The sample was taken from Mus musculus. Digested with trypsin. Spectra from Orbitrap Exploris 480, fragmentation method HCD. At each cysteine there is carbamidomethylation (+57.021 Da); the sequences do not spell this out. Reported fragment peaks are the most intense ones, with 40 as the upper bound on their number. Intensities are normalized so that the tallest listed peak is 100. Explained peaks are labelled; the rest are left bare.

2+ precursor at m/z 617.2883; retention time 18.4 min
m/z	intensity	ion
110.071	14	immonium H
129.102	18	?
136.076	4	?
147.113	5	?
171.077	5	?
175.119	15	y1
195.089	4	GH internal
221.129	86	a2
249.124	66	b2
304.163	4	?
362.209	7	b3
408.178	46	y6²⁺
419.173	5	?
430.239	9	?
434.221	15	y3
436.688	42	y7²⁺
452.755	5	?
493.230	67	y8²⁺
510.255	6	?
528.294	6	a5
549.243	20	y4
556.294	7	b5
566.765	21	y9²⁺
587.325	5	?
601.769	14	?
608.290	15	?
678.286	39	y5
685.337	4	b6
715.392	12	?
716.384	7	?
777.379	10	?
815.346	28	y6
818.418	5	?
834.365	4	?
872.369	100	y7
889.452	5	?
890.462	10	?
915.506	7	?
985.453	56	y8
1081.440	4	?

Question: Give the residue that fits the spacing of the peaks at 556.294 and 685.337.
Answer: The spacing of 129.043 matches glutamate (E), whose residue mass is 129.043.

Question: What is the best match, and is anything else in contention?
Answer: TFLGHEDCVR
Assignment confidence: 99%
Close rivals: none in contention

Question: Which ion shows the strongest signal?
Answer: The peak at m/z 872.369 is y7: the last 7 residues (GHEDCVR), charge 1+.

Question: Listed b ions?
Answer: b2, b3, b5 and b6.

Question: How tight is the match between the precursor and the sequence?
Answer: Calculation gives m/z 617.2877, hence an error of +1.0 ppm.